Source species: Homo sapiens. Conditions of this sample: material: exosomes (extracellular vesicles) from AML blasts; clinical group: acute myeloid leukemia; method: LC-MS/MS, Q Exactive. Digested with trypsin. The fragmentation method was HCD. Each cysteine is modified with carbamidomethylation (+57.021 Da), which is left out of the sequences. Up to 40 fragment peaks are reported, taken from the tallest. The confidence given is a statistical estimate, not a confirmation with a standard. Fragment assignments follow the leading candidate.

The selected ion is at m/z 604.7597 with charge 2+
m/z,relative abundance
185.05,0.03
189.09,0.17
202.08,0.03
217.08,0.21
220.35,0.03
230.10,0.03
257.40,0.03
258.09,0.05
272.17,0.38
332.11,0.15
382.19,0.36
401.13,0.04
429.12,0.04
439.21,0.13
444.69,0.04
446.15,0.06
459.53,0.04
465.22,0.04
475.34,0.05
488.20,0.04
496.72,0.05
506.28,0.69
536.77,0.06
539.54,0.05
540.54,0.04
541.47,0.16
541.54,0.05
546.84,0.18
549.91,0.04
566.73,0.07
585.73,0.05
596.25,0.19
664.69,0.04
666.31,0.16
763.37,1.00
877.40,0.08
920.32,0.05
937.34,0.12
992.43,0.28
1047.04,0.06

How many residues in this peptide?
Number of residues: 10.

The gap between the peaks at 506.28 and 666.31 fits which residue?
The match is cysteine (C) with carbamidomethylation: gap 160.03, residue mass 160.03.

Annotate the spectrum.
a(2) = 189.09, b(2) = 217.08, internal PC-CO = 230.10, internal PC = 258.09, y(2) = 272.17, b(3) = 332.11, y(6)++ = 382.19, b(4)-NH3 = 429.12, y(7)++ = 439.21, b(4) = 446.15, y(8)-NH3++ = 488.20, y(8)++ = 496.72, y(4) = 506.28, parent-NH3++ = 596.25, y(5) = 666.31, y(6) = 763.37, y(7) = 877.40, b(8)-NH3 = 920.32, b(8) = 937.34, y(8) = 992.43

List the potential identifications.
SEDNPCPHPR
Conf.: 0.99

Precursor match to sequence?
theoretical_mz=604.7593; error=+0.7 ppm.

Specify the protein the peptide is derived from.
Neutrophil elastase (ELANE, P08246), residues 249 to 258.